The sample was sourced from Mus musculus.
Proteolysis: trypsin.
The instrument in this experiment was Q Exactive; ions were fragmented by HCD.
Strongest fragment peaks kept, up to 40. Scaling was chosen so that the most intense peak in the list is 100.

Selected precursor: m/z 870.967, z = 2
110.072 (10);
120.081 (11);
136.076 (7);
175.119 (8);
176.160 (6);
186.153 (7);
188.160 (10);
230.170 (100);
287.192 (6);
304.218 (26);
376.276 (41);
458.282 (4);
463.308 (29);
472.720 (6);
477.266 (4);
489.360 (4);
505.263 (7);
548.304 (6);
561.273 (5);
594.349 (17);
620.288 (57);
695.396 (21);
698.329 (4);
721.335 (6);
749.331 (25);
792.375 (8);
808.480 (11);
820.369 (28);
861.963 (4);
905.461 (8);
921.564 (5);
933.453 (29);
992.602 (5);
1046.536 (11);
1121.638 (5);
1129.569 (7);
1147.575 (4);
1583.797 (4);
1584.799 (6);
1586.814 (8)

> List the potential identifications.
(tmt)-GW(diox)DEALLTMSK(tmt), 0.90

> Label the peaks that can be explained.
{"376.276": "y(1)", "463.308": "y(2)", "594.349": "y(3)", "695.396": "y(4)", "808.480": "y(5)", "921.564": "y(6)", "992.602": "y(7)", "1121.638": "y(8)", "287.192": "b(1)", "505.263": "b(2)", "620.288": "b(3)", "749.331": "b(4)", "820.369": "b(5)", "933.453": "b(6)", "1046.536": "b(7)", "1147.575": "b(8)", "1129.569": "b(8)-H2O", "477.266": "a(2)", "721.335": "a(4)", "792.375": "a(5)", "905.461": "a(6)", "861.963": "precursor-H2O^2", "230.170": "whole tag"}

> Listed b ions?
b1, b2, b3, b4, b5, b6, b7 and b8.

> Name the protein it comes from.
Peptidyl-prolyl cis-trans isomerase FKBP3 (Fkbp3, Q62446), residues 174 to 184.

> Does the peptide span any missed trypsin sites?
Missed sites: 0.

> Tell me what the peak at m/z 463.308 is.
The peak at m/z 463.308 is y(2): the last 2 residues (SK), charge 1+.